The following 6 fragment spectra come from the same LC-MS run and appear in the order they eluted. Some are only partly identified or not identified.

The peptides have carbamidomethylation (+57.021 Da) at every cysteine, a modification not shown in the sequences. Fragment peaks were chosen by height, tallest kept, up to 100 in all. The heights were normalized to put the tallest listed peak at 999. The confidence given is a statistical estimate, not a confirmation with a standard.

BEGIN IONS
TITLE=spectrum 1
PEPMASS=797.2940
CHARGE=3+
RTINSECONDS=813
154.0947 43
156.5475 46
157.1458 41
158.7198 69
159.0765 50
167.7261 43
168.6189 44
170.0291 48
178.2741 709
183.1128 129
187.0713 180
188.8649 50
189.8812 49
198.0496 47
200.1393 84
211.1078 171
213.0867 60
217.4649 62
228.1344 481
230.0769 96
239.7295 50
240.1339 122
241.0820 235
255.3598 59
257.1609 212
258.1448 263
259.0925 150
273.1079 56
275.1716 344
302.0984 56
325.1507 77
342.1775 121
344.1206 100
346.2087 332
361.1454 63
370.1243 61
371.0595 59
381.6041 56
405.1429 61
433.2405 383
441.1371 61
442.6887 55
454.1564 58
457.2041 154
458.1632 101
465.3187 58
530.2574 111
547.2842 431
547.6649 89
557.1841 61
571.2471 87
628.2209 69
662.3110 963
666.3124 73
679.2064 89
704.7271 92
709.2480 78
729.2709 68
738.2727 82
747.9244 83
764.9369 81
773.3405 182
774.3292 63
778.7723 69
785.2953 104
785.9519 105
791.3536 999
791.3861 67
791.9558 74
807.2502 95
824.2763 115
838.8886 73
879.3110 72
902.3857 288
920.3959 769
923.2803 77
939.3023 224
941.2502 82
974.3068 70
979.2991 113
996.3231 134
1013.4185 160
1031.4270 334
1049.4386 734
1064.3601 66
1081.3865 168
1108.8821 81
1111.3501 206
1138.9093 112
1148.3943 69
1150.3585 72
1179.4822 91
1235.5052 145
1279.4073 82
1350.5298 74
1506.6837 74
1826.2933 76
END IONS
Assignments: nothing assigned
Putative IDs: unassigned

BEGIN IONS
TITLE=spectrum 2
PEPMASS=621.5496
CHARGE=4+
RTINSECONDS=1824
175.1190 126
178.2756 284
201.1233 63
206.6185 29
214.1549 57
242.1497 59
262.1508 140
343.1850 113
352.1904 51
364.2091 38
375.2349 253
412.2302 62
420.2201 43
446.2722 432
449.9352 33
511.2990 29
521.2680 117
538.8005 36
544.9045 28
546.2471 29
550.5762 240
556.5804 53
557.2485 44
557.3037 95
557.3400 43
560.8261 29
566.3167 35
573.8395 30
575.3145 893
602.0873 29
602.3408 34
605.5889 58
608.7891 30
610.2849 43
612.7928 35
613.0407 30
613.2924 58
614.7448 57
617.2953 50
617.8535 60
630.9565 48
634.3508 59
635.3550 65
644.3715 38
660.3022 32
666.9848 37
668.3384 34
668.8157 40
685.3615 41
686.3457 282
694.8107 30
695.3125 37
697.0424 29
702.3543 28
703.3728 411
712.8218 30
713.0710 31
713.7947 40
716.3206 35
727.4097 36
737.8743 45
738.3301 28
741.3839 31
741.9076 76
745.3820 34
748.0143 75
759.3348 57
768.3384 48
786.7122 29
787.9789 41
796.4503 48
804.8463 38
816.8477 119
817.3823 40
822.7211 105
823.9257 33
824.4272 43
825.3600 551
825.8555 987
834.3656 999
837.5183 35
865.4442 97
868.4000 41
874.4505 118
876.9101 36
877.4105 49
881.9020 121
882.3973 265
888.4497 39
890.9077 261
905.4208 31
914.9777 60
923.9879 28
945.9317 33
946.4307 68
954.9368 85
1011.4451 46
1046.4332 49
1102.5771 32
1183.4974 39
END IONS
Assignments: nothing assigned
Putative IDs: unidentified

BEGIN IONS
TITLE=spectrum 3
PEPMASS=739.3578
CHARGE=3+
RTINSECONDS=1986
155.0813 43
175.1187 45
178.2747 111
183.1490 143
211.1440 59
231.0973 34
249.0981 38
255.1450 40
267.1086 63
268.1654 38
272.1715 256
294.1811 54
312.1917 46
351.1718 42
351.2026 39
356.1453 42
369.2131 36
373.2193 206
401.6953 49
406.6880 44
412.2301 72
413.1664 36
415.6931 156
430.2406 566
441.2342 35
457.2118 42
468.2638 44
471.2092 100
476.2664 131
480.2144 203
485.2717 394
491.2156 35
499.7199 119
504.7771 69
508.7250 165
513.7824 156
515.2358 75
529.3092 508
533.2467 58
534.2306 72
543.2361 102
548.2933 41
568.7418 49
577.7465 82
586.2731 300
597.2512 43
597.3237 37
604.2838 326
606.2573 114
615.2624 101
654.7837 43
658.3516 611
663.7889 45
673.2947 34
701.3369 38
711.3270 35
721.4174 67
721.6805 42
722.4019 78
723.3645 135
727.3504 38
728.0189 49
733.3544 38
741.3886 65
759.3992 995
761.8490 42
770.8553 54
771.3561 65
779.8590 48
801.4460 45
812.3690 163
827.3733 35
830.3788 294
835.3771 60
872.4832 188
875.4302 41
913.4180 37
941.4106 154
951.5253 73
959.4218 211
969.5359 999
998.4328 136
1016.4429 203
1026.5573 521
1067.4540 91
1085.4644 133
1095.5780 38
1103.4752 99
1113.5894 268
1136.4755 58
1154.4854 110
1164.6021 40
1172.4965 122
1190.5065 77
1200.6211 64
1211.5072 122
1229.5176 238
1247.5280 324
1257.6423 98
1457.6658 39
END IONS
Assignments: 969.5359 [y_9]; 759.3992 [y_7]; 658.3516 [y_6]; 430.2406 [y_4]; 1026.5573 [y_10]; 529.3092 [y_5]; 485.2717 [y_9++]; 604.2838 [b_5]; 1247.5280 [b_12]; 586.2731 [b_5-H2O]; 830.3788 [b_7]; 1113.5894 [y_11]; 272.1715 [y_2]; 1229.5176 [b_12-H2O]; 959.4218 [b_8]; 373.2193 [y_3]; 480.2144 [b_8++]; 1016.4429 [b_9]; 872.4832 [y_8]; 508.7250 [b_9++]; 812.3690 [b_7-H2O]; 513.7824 [y_10++]; 415.6931 [b_7++]; 941.4106 [b_8-H2O]; 183.1490 [PL-CO internal]; 998.4328 [b_9-H2O]; 1085.4644 [b_10-H2O]; 476.2664 [y_9-H2O++]; 1172.4965 [b_11-H2O]; 499.7199 [b_9-H2O++]; 543.2361 [b_10-H2O++]; 615.2624 [b_12-H2O++]; 471.2092 [b_8-H2O++]; 1103.4752 [b_10]; 1257.6423 [y_13]; 1190.5065 [b_11]; 515.2358 [b_4-H2O]; 951.5253 [y_9-H2O]; 412.2301 [y_4-H2O]; 504.7771 [y_10-H2O++]; 741.3886 [y_7-H2O]; 771.3561 [b_15-H2O++ iso1]; 1200.6211 [y_12]; 267.1086 [b_2]; 835.3771 [b_16-H2O++]; 211.1440 [PL internal]; 533.2467 [b_4]; 294.1811 [PLT-H2O internal]; 770.8553 [b_15-H2O++]; 779.8590 [b_15++]; 312.1917 [PLT internal]; 175.1187 [y_1]; 663.7889 [b_13-H2O++]; 406.6880 [b_7-H2O++]; 155.0813 [GP internal]; 356.1453 [PEE internal]; 351.1718 [b_6++]; 548.2933 [y_11-H2O++]; 255.1450 [y_2-NH3]; 1457.6658 [b_14]; 268.1654 [GPL internal]; 701.3369 [b_6]; 733.3544 [precursor-H2O+++]; 1095.5780 [y_11-H2O]; 249.0981 [b_2-H2O]; 913.4180 [b_18-H2O++]; 597.3237 [PLTEVG internal]; 369.2131 [GPLT internal]; 413.1664 [PEEG internal]; 441.2342 [PLTE internal]; 231.0973 [TE internal]
Putative IDs:
- EHLH(+15.99)APEEGSSGPLTEVGTPR, probability 0.75

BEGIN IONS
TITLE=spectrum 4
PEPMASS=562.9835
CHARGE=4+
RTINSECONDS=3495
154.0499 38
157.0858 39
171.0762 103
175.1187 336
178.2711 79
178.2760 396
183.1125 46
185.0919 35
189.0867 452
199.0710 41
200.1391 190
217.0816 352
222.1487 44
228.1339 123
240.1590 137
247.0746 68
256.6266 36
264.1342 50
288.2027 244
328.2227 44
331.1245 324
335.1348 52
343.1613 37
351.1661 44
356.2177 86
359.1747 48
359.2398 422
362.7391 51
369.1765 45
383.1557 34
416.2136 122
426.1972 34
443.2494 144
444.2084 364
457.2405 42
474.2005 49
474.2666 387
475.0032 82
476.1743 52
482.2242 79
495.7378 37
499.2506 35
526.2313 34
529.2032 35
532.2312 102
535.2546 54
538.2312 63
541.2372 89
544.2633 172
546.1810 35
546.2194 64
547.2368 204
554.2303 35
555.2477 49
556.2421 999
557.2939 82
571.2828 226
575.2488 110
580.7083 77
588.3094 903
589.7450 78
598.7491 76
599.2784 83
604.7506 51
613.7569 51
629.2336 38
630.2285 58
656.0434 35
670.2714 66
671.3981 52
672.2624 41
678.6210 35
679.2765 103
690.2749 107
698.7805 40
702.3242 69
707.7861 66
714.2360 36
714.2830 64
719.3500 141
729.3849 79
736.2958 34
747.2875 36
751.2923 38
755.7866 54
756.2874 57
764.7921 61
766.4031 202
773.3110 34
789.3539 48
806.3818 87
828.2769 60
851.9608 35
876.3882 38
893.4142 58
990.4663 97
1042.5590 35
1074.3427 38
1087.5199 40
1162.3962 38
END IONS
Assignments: 588.3094 [y_5]; 189.0867 [a_2]; 359.2398 [y_3]; 474.2666 [y_4]; 444.2084 [b_4]; 217.0816 [b_2]; 175.1187 [y_1]; 331.1245 [b_3]; 288.2027 [y_2]; 571.2828 [y_5-NH3]; 200.1391 [NL-CO internal]; 544.2633 [y_10++]; 719.3500 [y_6]; 228.1339 [NL internal]; 416.2136 [a_4]; 575.2488 [b_5]; 690.2749 [b_6]; 679.2765 [y_12++]; 990.4663 [y_9]; 806.3818 [y_7]; 702.3242 [y_6-NH3]; 247.0746 [MD internal]; 670.2714 [y_12-H2O++]; 893.4142 [y_8]; 535.2546 [y_10-H2O++]; 604.7506 [y_11-H2O++]; 613.7569 [y_11++]; 474.2005 [NLMD internal]; 359.1747 [NLM internal]; 789.3539 [y_7-NH3]; 369.1765 [PPSS internal]; 457.2405 [y_4-NH3]; 199.0710 [b_2-H2O]; 672.2624 [b_6-H2O]; 1087.5199 [y_10]; 1162.3962 [b_10]; 876.3882 [y_8-NH3]; 495.7378 [y_9++]; 185.0919 [PS internal]; 773.3110 [b_7-H2O]; 426.1972 [b_4-H2O]
Putative IDs:
- SENLMDTTMDPPSSMNDALR with an aluminium ion in place of three protons (+23.958 Da); the site is not settled, probability 0.90
Protein match: DNA replication licensing factor MCM7 (MCM7, P38132)
Position in protein: 163-182

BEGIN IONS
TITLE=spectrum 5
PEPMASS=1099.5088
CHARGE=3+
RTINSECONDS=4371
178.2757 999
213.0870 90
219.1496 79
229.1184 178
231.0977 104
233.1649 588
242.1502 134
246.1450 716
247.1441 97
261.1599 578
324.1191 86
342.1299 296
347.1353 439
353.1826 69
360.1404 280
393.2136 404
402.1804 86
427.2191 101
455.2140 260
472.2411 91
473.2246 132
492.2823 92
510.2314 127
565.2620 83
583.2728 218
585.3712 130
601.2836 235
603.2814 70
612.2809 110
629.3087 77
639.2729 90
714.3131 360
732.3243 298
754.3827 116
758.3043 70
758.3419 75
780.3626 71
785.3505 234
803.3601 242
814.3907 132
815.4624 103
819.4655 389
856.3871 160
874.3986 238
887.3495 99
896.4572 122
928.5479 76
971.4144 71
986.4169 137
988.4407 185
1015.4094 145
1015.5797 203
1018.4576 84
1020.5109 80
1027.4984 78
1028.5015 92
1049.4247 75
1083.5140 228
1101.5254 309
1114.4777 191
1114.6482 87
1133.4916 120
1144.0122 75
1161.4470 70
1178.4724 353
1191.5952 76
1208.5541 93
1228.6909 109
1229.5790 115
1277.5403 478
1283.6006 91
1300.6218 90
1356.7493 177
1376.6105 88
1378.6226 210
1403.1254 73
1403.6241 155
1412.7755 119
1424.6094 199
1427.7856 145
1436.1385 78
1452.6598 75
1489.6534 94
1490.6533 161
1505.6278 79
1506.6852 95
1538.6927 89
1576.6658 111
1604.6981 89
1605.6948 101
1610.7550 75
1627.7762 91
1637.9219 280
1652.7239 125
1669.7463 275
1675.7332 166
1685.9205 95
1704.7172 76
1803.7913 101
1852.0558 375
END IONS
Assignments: 246.1450 [y_2]; 233.1649 [FL-CO internal]; 261.1599 [FL internal]; 393.2136 [y_3]; 714.3131 [b_6-H2O]; 1101.5254 [b_10]; 732.3243 [b_6]; 342.1299 [b_3-H2O]; 360.1404 [b_3]; 1669.7463 [y_13]; 455.2140 [b_4-H2O]; 803.3601 [b_7]; 874.3986 [b_8]; 601.2836 [b_5]; 785.3505 [b_7-H2O]; 1083.5140 [b_10-H2O]; 583.2728 [b_5-H2O]; 1378.6226 [y_11]; 988.4407 [b_9]; 229.1184 [y_2-NH3]; 1490.6533 [y_12-NH3 iso1]; 856.3871 [b_8-H2O]; 1403.6241 [b_24++ iso1]; 242.1502 [LQ internal]; 473.2246 [b_4]; 1652.7239 [y_13-NH3]; 1229.5790 [b_11]; 231.0977 [b_2]; 247.1441 [VF internal]; 1506.6852 [y_12]; 1489.6534 [y_12-NH3]; 1208.5541 [b_21-NH3++]; 492.2823 [y_4]; 1627.7762 [b_15]; 1283.6006 [b_12-NH3]; 472.2411 [TELQ internal]; 213.0870 [b_2-H2O]; 1300.6218 [b_12]; 402.1804 [QMAA internal]; 1020.5109 [y_8]; 219.1496 [VF-CO internal]; 1452.6598 [b_25++]; 1610.7550 [b_15-NH3]; 1403.1254 [b_24++]; 971.4144 [b_9-NH3]
Putative IDs:
- ETELQMAANLQANNVYQDNERDQEVFLN, probability 0.99
Calculated mass: 3295.5051 Da
Mass error: -0.2 ppm
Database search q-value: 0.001
Protein match: DNA replication licensing factor MCM6 (MCM6, P53091)
Position in protein: 479-506

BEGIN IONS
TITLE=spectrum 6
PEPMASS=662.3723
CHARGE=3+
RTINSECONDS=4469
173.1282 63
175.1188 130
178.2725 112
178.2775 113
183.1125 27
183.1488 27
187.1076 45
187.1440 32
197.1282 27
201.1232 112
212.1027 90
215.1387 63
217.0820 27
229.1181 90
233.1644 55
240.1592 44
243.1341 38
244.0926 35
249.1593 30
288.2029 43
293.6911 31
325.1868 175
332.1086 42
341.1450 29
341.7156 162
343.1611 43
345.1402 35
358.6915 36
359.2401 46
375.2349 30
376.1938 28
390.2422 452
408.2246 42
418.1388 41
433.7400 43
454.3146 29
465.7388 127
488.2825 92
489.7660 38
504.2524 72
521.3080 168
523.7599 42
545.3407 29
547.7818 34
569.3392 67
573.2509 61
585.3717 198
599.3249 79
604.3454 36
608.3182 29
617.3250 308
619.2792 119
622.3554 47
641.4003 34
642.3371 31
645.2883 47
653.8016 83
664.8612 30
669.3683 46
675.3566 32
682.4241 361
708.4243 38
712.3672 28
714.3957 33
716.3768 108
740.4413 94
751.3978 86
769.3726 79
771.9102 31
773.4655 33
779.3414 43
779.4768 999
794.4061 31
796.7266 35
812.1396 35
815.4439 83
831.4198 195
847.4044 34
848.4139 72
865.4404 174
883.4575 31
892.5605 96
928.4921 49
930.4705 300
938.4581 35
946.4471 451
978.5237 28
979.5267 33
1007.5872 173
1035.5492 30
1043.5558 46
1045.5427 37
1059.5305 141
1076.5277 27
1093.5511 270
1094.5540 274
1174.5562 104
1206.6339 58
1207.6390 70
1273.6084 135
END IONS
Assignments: 779.4768 [y_7]; 390.2422 [y_7++]; 682.4241 [y_6]; 1094.5540 [b_10 iso1]; 1093.5511 [b_10]; 585.3717 [y_5]; 325.1868 [b_3]; 865.4404 [b_8]; 1007.5872 [y_9]; 521.3080 [b_5]; 341.7156 [y_6++]; 175.1188 [y_1]; 201.1232 [VT internal]; 892.5605 [y_8]; 229.1181 [ID internal]; 212.1027 [b_2]; 751.3978 [b_7]; 848.4139 [b_8-NH3]; 1207.6390 [b_11 iso1]; 173.1282 [VT-CO internal]; 1206.6339 [b_11]; 622.3554 [b_6]; 343.1611 [NID internal]; 604.3454 [b_6-H2O]; 345.1402 [TEN internal]; 244.0926 [EN internal]; 979.5267 [b_9 iso1]; 375.2349 [y_3]; 978.5237 [b_9]; 197.1282 [PV internal]; 1076.5277 [b_10-NH3]; 183.1125 [VT-H2O internal]
Putative IDs:
- PNLPVTENIDLPPPLLSR, probability 0.99
Calculated mass: 1984.0993 Da
Mass error: -2.1 ppm
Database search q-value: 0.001
Protein match: DNA replication licensing factor MCM4 (MCM4, P30665)
Position in protein: 684-701

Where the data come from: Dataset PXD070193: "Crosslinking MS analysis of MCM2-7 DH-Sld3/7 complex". This one is from Saccharomyces cerevisiae. Sample conditions: run type: fraction series; material: purified MCM2-7 double hexamer-Sld3/Sld7 protein complex; treatment: BS3 crosslinking; dose: 5 mM BS3; extract: tryptic peptides, size exclusion enriched crosslinked peptides; fraction: SEC fraction 8. The digesting enzyme was trypsin. The mass spectrometer was Orbitrap Fusion Lumos.